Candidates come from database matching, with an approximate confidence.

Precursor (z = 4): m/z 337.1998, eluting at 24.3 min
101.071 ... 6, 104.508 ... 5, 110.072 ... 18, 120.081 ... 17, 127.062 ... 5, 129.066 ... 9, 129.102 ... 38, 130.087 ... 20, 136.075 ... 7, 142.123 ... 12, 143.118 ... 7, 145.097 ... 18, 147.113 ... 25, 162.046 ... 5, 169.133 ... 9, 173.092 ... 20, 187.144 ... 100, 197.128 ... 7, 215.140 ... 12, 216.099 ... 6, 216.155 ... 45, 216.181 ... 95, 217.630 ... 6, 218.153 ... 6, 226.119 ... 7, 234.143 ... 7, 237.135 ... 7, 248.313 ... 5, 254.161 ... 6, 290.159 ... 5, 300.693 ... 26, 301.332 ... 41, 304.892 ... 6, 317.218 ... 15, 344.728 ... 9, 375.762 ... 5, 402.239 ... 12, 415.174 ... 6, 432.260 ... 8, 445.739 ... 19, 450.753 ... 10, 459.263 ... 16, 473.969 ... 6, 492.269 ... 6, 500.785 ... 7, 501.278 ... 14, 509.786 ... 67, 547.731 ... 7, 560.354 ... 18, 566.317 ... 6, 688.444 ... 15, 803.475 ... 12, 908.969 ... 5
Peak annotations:
147.11	y1
234.14	y2
560.35	y5
688.44	y6
344.73	y6++
803.48	y7
402.24	y7++
459.26	y8++
509.79	y9++
215.14	b2
129.10	y1-H2O
130.09	y1-NH3
450.75	y8-NH3++
500.79	y9-H2O++
501.28	y9-NH3++
197.13	b2-H2O
187.14	a2
216.10	internal-TN
Candidates: {"ITITNDKGRLSK": 0.99}
Elemental formula: C57H104N18O19
Calculated monoisotopic mass: 1344.7725 Da
Error: -1.8 ppm
Explained intensity: 45%
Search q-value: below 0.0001
Measured neutral mass: 1344.770 Da
Order taken from the database: I1-T2, G8-L10

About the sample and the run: Biological source: Mus musculus. Recorded for this sample: strain: C57BL/10J; extract: SDS lysate, MED FASP LysC and trypsin digest. For digestion, trypsin was used. Acquired on Q Exactive HF with HCD.